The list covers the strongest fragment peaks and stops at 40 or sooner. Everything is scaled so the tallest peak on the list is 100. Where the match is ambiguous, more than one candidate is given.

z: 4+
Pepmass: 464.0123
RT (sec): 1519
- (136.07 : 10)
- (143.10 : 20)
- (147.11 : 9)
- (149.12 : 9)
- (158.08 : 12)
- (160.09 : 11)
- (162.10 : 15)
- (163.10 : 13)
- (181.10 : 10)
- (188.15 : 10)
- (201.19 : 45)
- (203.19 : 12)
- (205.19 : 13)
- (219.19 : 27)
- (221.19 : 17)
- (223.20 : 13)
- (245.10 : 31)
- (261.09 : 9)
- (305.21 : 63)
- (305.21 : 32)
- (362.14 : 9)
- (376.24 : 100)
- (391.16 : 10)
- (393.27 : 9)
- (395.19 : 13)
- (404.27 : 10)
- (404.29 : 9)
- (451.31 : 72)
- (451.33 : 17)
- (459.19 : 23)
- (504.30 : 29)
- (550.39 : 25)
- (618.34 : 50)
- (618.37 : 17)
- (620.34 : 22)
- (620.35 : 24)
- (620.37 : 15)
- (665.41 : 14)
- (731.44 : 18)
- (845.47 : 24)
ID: [iTRAQ8plex]-AQNLNPM[Oxidation]VDVK[iTRAQ8plex]
Probability: 99%
Mods: an iTRAQ 8-plex tag on the N-terminus, oxidation on M7 and an iTRAQ 8-plex tag on K11; Chemical formula: C66[13C]14H137N21[15N]2O24S; Calculated mass: 1852.0338 Da; Precursor error: -7.4 ppm; Explained intensity: 40%; Cleavages seen: 6 of 10; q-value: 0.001; Protein's organism: Felis catus; Observed mass: 1852.020 Da; Order taken from the database: L4-N5, P6-V8, D9-V10
Ions assigned: [(305.21, "intact tag"), (376.24, "b_1"), (451.31, "y_1"), (504.30, "b_2"), (618.34, "b_3"), (665.41, "y_3"), (845.47, "b_5")]

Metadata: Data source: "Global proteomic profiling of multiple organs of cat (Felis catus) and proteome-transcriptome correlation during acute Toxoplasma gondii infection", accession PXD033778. The sample derives from Felis catus. Experimental condition: time: 7 days post-infection. Proteolytic enzyme: trypsin. Instrument: TripleTOF 5600.